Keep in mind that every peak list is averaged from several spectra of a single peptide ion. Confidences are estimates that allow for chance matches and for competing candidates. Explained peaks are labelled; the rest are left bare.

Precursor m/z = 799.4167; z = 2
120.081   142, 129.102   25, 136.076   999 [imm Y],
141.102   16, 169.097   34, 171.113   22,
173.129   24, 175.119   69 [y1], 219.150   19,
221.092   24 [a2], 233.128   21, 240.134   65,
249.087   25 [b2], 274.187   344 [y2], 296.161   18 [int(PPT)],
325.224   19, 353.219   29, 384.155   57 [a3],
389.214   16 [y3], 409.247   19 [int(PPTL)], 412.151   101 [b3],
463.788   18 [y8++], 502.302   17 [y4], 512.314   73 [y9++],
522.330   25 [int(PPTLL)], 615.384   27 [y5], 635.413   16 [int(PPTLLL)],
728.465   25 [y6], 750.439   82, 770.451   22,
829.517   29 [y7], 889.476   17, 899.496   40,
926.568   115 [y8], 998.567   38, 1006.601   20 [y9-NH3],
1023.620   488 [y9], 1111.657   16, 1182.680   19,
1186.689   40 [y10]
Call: (+27.99)-GYYYPPTLLLDVR
Probability correct: 0.99
Other contenders: none
PTMs: formylation on the N-terminus
Formula: C77H112N16O21
Calculated monoisotopic mass: 1596.8188 Da
Share of listed intensity explained: 80%
Protein's organism: Escherichia coli

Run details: organism=Escherichia coli. Dissociation method: HCD.